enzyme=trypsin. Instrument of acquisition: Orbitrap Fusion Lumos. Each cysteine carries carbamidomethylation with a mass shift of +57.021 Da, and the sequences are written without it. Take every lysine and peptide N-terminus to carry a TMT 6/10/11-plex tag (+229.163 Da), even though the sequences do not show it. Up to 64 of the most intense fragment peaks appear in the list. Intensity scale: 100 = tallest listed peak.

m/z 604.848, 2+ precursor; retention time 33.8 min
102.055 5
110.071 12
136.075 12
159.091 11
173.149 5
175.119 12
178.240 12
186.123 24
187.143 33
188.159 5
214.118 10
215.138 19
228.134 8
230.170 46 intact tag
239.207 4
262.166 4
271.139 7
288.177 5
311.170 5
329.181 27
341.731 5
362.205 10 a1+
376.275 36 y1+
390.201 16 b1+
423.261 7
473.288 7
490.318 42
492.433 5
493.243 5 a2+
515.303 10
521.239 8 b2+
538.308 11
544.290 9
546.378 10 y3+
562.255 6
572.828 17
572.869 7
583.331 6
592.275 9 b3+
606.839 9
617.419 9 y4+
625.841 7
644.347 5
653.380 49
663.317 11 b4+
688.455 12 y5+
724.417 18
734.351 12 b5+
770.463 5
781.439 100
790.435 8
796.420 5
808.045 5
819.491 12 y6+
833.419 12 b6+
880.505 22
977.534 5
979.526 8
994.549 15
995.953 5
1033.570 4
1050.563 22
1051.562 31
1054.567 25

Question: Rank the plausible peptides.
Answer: {"CMAAAVK": "firm"}

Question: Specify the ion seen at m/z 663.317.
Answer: The ion b4+ gives the peak at m/z 663.317; it corresponds to the first 4 residues (CMAA), charge 1+.

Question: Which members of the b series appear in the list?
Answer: b1, b2, b3, b4, b5 and b6.

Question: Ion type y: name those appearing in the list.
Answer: y1, y3, y4, y5 and y6.

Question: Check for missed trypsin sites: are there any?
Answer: It has none.